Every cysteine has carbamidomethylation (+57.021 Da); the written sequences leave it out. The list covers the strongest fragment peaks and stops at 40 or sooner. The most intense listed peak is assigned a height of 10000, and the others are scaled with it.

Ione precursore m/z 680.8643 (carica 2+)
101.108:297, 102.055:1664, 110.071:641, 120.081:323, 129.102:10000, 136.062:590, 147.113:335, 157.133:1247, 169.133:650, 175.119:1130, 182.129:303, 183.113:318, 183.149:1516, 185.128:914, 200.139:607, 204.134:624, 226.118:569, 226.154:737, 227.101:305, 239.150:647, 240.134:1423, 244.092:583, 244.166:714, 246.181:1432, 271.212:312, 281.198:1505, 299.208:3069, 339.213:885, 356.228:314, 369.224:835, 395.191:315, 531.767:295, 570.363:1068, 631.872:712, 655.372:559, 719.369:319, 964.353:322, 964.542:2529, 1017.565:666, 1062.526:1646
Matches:
#1 KAVPVES[+79.9663]PVQKV - 90%
Modified residues: phosphorylation on S7 | Elemental formula: C58H102N15O20P | Mass error: -1.7 ppm | Share of listed intensity explained: 37% | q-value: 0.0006 | From protein: Adenosine 3'-phospho 5'-phosphosulfate transporter 1 (SLC35B2, Q8TB61) | Position in protein: 421-432 | Species: Homo sapiens | Precursor neutral mass: 1359.714 Da | Order not shown by the fragments: K1-A2, P4-S7, P8-Q10, K11-V12
Peaks accounted for:
246.181  y2
570.363  y5
1062.526  y9
531.767  y9^2+
200.139  b2
299.208  b3
356.228  y3-H2O
964.542  y9-H3PO4
182.129  b2-H2O
183.113  b2-NH3
281.198  b3-H2O
101.108  a1
271.212  a3
631.872  precursor-H3PO4^2+
102.055  E immonium

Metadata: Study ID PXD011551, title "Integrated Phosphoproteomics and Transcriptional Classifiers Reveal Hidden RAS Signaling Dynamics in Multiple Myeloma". Species sampled: Homo sapiens. Sample conditions: health: multiple myeloma; strain: AMO-1; extract: phosphopeptide enrichment (Fe3+-IMAC). Peptides were produced with trypsin as the protease. Acquisition details: instrument Q Exactive Plus, fragmentation HCD.